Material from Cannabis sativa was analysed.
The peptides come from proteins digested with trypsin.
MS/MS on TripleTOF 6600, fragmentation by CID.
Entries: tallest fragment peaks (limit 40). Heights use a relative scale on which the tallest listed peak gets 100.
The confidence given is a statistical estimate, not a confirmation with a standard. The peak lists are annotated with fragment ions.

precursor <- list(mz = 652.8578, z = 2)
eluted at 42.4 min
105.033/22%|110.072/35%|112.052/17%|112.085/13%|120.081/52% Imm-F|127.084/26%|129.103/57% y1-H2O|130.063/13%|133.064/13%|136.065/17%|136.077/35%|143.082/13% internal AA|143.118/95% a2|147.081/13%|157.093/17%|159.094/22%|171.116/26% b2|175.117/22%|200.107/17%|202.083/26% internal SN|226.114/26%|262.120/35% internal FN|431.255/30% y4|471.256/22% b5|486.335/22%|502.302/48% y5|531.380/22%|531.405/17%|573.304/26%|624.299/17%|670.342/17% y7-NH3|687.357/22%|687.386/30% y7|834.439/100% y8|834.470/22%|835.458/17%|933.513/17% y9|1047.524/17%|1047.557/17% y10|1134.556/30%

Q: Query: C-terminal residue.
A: Lysine [K].

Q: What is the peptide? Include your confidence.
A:
1. GLSNVFNAAGLNK, 0.99

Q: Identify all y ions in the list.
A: y4, y5, y7, y8, y9 and y10.